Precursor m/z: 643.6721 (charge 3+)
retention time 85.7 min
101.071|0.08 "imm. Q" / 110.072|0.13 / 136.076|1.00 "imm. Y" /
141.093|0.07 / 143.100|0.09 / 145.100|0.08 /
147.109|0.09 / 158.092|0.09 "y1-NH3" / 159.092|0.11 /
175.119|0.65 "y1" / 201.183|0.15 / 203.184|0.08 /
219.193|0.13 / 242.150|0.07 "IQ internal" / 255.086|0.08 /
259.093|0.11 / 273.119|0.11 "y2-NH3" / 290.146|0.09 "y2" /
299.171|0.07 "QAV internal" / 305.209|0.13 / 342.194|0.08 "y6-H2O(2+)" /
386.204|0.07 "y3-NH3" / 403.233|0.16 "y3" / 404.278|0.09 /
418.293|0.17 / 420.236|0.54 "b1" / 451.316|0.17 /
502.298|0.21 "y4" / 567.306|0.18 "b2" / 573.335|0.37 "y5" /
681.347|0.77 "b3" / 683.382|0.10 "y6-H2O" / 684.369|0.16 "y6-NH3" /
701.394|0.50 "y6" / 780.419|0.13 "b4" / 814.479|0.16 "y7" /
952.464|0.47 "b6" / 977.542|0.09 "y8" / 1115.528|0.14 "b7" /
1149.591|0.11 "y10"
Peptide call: [+304.2054]-DFNVGDYIQAVLDR (99%)
Modified residues: an iTRAQ 8-plex tag on the N-terminus | Chemical formula: C79[13C]7H133N22[15N]O27 | Precursor error: -0.1 ppm | Bonds covered: 12 of 13 | From protein: Glycogen phosphorylase, liver form (PYGL, P06737) | Position in protein: 257-270 | Observed mass: 1927.994 Da | Stretches of unproven order: G5-D6

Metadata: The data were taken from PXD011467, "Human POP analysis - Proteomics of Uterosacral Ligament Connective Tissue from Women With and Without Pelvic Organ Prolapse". Species of origin: Homo sapiens. The sample: material: uterosacral ligament connective tissue. Enzymatic digestion was performed using trypsin. MS/MS acquired on Q Exactive.